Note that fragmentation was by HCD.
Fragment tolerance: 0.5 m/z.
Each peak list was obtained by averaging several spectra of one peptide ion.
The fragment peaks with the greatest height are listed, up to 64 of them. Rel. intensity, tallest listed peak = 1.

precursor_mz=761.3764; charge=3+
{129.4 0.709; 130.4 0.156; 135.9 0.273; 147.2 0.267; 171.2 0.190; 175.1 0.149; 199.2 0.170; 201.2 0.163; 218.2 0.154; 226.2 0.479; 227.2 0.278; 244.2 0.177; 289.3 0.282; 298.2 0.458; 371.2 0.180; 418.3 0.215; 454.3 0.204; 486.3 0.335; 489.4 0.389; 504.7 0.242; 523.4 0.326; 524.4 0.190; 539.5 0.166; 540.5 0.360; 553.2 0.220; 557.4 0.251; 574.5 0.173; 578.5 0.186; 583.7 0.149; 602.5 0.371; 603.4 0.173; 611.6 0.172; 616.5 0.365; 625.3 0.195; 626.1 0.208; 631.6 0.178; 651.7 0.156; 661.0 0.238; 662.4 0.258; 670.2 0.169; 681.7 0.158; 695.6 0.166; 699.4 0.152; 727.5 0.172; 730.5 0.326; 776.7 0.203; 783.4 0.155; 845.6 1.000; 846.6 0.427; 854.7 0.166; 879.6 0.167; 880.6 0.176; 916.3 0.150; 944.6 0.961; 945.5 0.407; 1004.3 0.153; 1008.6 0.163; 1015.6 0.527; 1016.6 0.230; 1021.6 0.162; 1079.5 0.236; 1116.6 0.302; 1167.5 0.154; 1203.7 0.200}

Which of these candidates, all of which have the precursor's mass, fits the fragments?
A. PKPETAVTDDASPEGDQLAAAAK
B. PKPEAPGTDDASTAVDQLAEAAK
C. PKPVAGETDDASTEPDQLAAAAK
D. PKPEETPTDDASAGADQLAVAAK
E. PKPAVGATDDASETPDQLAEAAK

Final answer: B, PKPEAPGTDDASTAVDQLAEAAK.

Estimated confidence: near certain, 99%
Ions assigned:
- 147.2: y(1)
- 201.2: y(2)-NH3
- 218.2: y(2)
- 226.2: b(2)
- 289.3: y(3)
- 418.3: y(4)
- 489.4: y(5)
- 523.4: b(5)
- 540.5: b(11) 2+
- 583.7: b(12) 2+
- 602.5: y(6)
- 661.0: b(14)-H2O 2+
- 670.2: b(14) 2+
- 695.6: y(14) 2+
- 730.5: y(7)
- 845.6: y(8)
- 846.6: y(8) isotope
- 880.6: y(18) 2+
- 916.3: y(19) 2+
- 944.6: y(9)
- 945.5: y(9) isotope
- 1008.6: b(10)
- 1015.6: y(10)
- 1016.6: y(10) isotope
- 1079.5: b(11)
- 1116.6: y(11)
- 1203.7: y(12)